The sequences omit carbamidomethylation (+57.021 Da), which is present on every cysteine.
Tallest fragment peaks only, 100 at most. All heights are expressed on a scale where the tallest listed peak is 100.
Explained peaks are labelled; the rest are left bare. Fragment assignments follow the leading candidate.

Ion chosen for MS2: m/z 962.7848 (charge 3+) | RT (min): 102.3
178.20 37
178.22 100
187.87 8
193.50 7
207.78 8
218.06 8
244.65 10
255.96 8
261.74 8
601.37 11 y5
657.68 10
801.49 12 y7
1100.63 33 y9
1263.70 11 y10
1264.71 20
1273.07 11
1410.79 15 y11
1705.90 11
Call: YGETANECGEAFFFYGK[GG]SLLELAR, tentative, 60%
Neutral mass: 2885.333 Da

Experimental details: The sample originates from Homo sapiens. The sample: strain: HEK293T; material: cells; genotype: mysterin RING finger and ATPase mutant (H4014N/K2426A/K2775A) overexpression; extract: K-ε-GG ubiquitin remnant peptide enrichment. For digestion, trypsin was used. The spectra come from Orbitrap Fusion Lumos, and fragmentation was by HCD.